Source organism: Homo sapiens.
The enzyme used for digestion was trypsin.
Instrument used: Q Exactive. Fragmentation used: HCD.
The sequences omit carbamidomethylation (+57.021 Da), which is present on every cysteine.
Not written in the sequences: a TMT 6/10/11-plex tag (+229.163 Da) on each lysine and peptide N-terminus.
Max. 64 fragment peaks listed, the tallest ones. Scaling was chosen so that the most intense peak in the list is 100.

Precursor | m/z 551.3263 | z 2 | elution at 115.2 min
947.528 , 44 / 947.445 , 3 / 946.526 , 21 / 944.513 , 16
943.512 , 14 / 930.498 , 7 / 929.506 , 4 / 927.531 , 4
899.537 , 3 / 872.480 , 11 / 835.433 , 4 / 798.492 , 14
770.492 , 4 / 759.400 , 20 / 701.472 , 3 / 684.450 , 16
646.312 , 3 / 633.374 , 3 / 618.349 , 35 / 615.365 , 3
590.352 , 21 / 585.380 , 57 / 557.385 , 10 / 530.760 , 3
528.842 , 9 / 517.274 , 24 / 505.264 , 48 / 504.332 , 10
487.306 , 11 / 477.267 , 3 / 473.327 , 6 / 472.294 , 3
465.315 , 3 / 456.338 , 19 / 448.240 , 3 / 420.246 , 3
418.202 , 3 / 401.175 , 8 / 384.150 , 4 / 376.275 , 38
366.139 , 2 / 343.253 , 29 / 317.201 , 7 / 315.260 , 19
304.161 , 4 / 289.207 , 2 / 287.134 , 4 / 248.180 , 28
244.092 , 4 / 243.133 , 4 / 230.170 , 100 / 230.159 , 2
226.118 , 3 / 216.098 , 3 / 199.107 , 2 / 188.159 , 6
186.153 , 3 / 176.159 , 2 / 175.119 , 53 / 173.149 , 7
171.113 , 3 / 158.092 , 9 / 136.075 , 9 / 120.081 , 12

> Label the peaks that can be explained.
158.092 (y1-NH3+), 175.119 (y1+), 230.170 (tag ion), 287.134 (y2-NH3+), 304.161 (y2+), 315.260 (a1+), 343.253 (b1+), 401.175 (y3-NH3+), 418.202 (y3+), 456.338 (b2+), 517.274 (y4+), 557.385 (a3+), 585.380 (b3+), 646.312 (y5+), 684.450 (b4+), 759.400 (y6+), 770.492 (a5+), 798.492 (b5+), 899.537 (a6+), 927.531 (b6+)

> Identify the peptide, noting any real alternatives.
LLEVNER (very strong)

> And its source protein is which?
rRNA methyltransferase 2, mitochondrial (MRM2, Q9UI43), residues 60 to 66.

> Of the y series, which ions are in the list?
y1, y2, y3, y4, y5 and y6.